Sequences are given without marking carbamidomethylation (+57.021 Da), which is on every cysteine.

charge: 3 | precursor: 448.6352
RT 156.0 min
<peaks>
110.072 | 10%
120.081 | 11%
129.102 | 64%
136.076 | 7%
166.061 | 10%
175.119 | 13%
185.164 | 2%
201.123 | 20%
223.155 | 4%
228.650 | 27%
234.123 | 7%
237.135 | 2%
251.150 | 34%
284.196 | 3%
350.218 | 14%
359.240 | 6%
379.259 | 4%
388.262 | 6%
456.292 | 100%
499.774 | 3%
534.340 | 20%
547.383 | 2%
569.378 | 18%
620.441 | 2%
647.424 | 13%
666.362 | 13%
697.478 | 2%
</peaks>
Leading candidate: LHVIALKLPALR, 99%
Chemical formula: C64H114N18O13; Theoretical neutral mass: 1342.8813 Da; Precursor mass error: +1.9 ppm; Bond coverage: 8 of 11; Organism: Pseudomonas putida; Residues the ladder does not order: L1-H2, I4-A5, A10-L11
Peak identities: 110.072 [immonium H] | 175.119 [y1] | 223.155 [a2] | 228.650 [y4^2+] | 237.135 [internal HV] | 251.150 [b2] | 284.196 [internal VIA] | 350.218 [b3] | 359.240 [y3] | 379.259 [b7-H2O^2+] | 388.262 [b7^2+] | 456.292 [y4] | 534.340 [b5] | 569.378 [y5] | 647.424 [b6] | 697.478 [y6]

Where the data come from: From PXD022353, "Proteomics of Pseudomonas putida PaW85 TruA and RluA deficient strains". Organism(s): Pseudomonas putida KT2440. Digestion enzyme: trypsin. Recorded on LTQ Orbitrap XL.